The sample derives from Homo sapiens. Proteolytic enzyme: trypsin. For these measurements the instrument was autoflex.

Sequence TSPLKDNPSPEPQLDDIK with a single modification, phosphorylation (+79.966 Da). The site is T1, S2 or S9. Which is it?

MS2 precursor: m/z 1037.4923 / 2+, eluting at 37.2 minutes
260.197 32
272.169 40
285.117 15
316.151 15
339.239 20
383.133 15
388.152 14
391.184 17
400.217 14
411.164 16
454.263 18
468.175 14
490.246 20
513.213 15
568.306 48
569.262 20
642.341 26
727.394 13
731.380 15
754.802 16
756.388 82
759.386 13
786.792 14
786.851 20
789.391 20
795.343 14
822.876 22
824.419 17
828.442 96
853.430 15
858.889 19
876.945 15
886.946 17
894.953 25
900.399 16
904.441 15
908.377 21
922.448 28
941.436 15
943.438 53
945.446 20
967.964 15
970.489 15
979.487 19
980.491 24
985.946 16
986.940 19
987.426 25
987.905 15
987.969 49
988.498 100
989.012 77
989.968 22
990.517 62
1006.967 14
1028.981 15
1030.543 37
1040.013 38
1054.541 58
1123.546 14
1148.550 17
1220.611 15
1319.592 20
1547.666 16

The location is S9: TSPLKDNPS[+79.9663]PEPQLDDIK. S9, not S2, is consistent with b6 at 642.341, b7 at 756.388 and y16(2+) at 943.438. A modification at S9 accounts for b6 at 642.341, b7 at 756.388 and y16(2+) at 943.438, whereas one at T1 does not.

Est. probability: 99%
Fragment assignments: 988.498 = p-H3PO4(2+), 828.442 = y7, 756.388 = b7, 1054.541 = y9, 943.438 = y16(2+), 568.306 = int(PLKDN), 260.197 = y2, 922.448 = b9-H3PO4, 642.341 = b6, 339.239 = int(PLK), 490.246 = y4, 789.391 = y14-H3PO4(2+), 858.889 = b16-H3PO4(2+), 454.263 = int(PLKD), 1148.550 = b11-H3PO4, 1547.666 = y13, 853.430 = b8, 1028.981 = p-NH3(2+), 731.380 = y6, 1220.611 = y11-H3PO4, 1123.546 = y10-H3PO4